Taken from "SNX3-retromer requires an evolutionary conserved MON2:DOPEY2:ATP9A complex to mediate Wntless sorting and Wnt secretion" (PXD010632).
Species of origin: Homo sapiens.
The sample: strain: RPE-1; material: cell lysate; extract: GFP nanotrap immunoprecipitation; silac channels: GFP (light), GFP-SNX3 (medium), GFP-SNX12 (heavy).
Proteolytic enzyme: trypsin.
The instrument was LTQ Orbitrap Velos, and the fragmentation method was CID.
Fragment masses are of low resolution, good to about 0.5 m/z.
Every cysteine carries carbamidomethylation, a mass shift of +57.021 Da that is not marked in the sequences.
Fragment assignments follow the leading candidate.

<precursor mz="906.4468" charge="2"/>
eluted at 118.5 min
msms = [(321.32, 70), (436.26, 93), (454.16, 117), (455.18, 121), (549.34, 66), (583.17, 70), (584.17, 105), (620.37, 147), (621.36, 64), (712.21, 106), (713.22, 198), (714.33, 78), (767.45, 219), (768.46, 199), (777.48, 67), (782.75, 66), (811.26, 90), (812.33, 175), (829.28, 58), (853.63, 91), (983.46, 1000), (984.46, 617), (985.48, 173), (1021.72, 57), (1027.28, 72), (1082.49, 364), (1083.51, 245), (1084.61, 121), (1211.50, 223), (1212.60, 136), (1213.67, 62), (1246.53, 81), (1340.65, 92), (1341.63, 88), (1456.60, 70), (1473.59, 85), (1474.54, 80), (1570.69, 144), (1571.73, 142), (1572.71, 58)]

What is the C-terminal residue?
Lysine (K).

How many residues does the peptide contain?
It has 16 residues.

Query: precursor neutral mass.
1810.879 Da; that is (m/z − 1.00728) times 2.

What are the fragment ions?
- y3 +GLK[+4.0251], 321.32
- y4 +D, 436.26
- y5 +L, 549.34
- y6 +A, 620.37
- y7 +F, 767.45
- y9 +SE, 983.46
- y10 +V, 1082.49
- y11 +E, 1211.50
- y12 +E, 1340.65
- y14 +DD, 1570.69
- b7, 829.28
- b4-H2O, 454.16
- b4-NH3, 455.18
- b5-H2O, 583.17
- b5-NH3, 584.17
- b6-H2O, 712.21
- b6-NH3, 713.22
- b7-H2O, 811.26
- b7-NH3, 812.33
- b9-H2O, 1027.28
- b11-NH3, 1246.53
- b13-H2O, 1473.59
- y6 isotope, 621.36
- b6-NH3 isotope, 714.33
- y9 isotope, 984.46
- y10 isotope, 1083.51
- y11 isotope, 1212.60
- y12 isotope, 1341.63
- y14 isotope, 1571.73

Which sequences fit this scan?
QLDDEEVSEFALDGLK[+4.0251], 99%